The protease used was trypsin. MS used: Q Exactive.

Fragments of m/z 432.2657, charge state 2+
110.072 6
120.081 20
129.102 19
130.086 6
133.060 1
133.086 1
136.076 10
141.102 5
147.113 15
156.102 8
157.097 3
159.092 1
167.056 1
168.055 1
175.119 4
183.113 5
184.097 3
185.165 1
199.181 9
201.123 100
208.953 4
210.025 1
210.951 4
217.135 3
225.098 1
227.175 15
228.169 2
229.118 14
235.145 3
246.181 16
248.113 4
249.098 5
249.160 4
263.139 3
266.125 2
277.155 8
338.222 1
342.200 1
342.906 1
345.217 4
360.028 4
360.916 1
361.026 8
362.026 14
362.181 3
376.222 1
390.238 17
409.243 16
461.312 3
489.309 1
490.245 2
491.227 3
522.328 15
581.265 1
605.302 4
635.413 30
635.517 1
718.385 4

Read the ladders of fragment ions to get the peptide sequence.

Precursor (2+) at m/z 432.2657: neutral mass 862.517 Da.

Series: y; read from: C-terminus; start: water plus a proton (19.018):
y1 147.113: +128.095 = K
y2 246.181: +99.068 = V
y3 409.243: +163.062 = Y
y4 522.328: +113.085 = L/I
y5 635.413: +113.085 = L/I
Going from the last y ion to the whole peptide (MH+): 228.11 = a gap, perhaps D + L/I, or E + V, or M + P

b ladder, read from the N-terminal end, beginning with a proton (1.007):
b2 229.118: +228.111 = a gap, perhaps D + L/I, or E + V, or M + P
b3 342.200: +113.082 = L/I

The steps fix {228.111}LLYVK, where a mass stands for residues that they leave open. L stands for leucine or isoleucine, which have the same mass.

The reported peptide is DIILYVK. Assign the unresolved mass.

228.111 = DI (calculated 228.111)
Whole peptide: calculated 862.516 Da, measured 862.517.

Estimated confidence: firm
Annotation: y1 = 147.113; y2 = 246.181; y3 = 409.243; y4 = 522.328; y5 = 635.413; b2 = 229.118; b3 = 342.200; y1-H2O = 129.102; y1-NH3 = 130.086; y2-H2O = 228.169; a2 = 201.123; int(II-CO) = 199.181; int(II) = 227.175; int(YV-CO) = 235.145; int(LY-CO) = 249.160; int(YV) = 263.139; int(LY) = 277.155; int(LYV) = 376.222; int(ILY) = 390.238; int(ILYV) = 489.309; imm Y = 136.076